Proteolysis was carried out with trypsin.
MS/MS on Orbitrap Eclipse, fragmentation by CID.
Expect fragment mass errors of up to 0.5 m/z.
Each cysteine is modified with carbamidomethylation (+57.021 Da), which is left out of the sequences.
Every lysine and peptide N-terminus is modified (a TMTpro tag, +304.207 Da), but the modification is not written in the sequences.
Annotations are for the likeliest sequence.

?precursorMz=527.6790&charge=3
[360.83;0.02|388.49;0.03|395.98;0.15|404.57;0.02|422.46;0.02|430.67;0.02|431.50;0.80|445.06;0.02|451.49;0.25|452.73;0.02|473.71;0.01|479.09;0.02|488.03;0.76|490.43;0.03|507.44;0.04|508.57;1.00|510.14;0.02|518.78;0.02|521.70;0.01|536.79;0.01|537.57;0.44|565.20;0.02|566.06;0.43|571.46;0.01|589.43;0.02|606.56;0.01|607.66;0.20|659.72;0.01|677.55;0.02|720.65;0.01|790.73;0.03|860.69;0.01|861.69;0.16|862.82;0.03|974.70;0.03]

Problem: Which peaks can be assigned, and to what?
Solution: {"451.49": "y1 +K", "508.57": "y2 +G", "607.66": "y3 +V", "404.57": "b1 +V", "677.55": "b4 +SSV", "790.73": "b5 +L", "395.98": "b5^2+", "861.69": "b6 +A", "431.50": "b6^2+", "974.70": "b7 +L", "488.03": "b7^2+", "537.57": "b8^2+ +V", "566.06": "b9^2+ +G", "490.43": "y2-H2O", "479.09": "b7-H2O^2+", "862.82": "b6 M+1"}

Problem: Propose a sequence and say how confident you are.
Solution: VSSVLALVGK
Estimated confidence: 90%
Could also be: LSTALALVGK 10%